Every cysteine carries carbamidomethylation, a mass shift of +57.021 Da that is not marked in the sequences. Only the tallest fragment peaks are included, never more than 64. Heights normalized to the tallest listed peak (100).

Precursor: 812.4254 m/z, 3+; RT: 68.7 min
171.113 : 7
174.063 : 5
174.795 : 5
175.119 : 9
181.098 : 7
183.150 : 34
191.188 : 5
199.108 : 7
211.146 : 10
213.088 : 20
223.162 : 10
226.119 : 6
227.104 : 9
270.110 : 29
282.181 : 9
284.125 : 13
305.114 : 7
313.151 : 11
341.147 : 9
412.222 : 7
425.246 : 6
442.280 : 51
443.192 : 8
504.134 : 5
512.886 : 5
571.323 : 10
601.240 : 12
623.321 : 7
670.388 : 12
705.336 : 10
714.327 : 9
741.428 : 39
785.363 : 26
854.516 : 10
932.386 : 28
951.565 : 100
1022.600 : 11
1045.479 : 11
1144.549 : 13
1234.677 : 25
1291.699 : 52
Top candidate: PTGGAGCIAM[Oxidation]LVGPDAPIAVEPGLR [confident, 99%]
Formula: C105H175N29O33S2; Bond coverage: 17 of 24; Observed mass: 2434.254 Da; Residues whose order the peaks leave open: P1-T2, A5-C7, P14-D15, P22-L24
Fragment matches: 175.119 (y1), 442.280 (y4), 571.323 (y5), 670.388 (y6), 741.428 (y7), 854.516 (y8), 951.565 (y9), 1022.600 (y10), 1234.677 (y12), 1291.699 (y13), 199.108 (b2), 313.151 (b4), 601.240 (b7), 714.327 (b8), 785.363 (b9), 932.386 (b10), 1045.479 (b11), 1144.549 (b12), 425.246 (y4-NH3), 181.098 (b2-H2O), 171.113 (a2), 183.150 (int PI-CO), 211.146 (int PI), 213.088 (int PD), 227.104 (int EP), 270.110 (int GPD), 282.181 (int API), 284.125 (int PDA), 341.147 (int GPDA)

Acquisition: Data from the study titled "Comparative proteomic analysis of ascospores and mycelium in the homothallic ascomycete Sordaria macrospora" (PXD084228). In terms of species, the sample is from Sordaria macrospora. Sample details: genotype: wild type; medium: SWG medium. The proteins had been digested by trypsin. Setup: Q Exactive HF, HCD.